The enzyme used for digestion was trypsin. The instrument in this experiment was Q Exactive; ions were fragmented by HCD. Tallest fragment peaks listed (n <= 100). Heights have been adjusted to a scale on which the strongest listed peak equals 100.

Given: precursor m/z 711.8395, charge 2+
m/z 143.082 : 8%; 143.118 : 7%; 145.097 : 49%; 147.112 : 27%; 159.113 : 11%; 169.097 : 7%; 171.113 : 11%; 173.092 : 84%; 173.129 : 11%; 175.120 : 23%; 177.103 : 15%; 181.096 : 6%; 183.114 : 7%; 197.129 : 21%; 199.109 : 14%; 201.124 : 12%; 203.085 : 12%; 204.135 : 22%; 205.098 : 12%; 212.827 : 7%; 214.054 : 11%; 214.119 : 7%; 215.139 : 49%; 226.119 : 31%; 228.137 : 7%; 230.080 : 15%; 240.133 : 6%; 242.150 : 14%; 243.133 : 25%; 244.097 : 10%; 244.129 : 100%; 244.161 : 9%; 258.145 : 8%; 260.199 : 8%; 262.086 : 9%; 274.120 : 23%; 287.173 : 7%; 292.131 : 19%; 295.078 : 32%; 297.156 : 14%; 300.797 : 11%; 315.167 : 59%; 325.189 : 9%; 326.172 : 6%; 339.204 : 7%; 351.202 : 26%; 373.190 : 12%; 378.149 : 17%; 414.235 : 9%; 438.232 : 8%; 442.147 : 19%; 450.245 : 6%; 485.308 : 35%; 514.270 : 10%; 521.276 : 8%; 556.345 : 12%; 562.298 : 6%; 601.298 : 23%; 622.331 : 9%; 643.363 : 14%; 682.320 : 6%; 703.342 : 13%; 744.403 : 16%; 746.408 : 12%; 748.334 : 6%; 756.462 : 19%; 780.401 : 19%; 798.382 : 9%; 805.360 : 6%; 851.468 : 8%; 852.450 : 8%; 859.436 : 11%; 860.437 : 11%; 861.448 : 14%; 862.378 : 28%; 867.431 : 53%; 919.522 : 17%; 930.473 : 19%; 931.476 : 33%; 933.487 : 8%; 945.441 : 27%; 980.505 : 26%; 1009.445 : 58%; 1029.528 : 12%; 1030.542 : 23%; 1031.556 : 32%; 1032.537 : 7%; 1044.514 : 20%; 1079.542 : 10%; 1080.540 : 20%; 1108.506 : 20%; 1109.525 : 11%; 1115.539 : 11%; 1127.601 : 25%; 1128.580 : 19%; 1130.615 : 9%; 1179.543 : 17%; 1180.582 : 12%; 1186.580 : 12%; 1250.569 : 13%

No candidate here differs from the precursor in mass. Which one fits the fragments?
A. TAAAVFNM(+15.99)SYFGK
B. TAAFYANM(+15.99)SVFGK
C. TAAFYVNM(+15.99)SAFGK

Best fit: A
The b and y ions that match come to 15 for A, 8 for B and 7 for C.

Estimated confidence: 0.99
Annotation: 145.097 a2; 147.112 y1; 173.092 b2; 204.135 y2; 214.119 int(AAA); 226.119 b3-H2O; 242.150 int(AAV); 244.129 b3; 287.173 a4; 297.156 b4-H2O; 315.167 b4; 351.202 y3; 414.235 b5; 514.270 y4; 601.298 y5; 748.334 y6; 798.382 y7-CH4SO; 805.360 b8-NH3; 862.378 y7; 945.441 y8-CH4SO; 1009.445 y8; 1044.514 y9-CH4SO; 1108.506 y9; 1179.543 y10; 1250.569 y11
Probably mixed in: M(+15.99)M(+15.99)FLSSATAFQR (2+), giving 175.120 y1; 295.078 b2; 442.147 b3; 450.245 y3; 622.331 y5; 780.401 y7; 867.431 y8